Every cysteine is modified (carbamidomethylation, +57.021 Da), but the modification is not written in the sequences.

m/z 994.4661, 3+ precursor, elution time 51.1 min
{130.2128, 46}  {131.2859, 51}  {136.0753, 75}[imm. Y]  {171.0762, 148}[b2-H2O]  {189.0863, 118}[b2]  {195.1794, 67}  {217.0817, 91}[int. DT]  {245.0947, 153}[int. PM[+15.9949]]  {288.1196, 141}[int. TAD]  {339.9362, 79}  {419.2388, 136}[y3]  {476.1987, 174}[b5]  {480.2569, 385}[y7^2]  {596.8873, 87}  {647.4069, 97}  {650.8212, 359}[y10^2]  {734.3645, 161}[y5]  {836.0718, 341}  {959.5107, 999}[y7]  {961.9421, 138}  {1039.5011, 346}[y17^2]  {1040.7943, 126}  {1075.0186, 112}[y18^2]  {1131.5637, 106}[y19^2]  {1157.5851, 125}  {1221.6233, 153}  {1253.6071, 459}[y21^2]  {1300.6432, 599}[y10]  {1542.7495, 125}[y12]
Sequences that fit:
1) STADTPM[+15.9949]LAGVSEYELPEDPKWEFPR: highly likely, 90%
Calculated monoisotopic mass: 2980.3801 Da; Precursor mass error: -1.2 ppm; Matched intensity: 78%; Backbone bonds with an ion: 10 of 25; Species: Homo sapiens; Order not fixed by the main ion series: S1-T2, A3-T5, P6-M7, G10-Y14, E15-L16, P17-D19, P20-K21, W22-E23, F24-R26

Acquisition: Sample origin: Homo sapiens. Note that fragmentation was by HCD.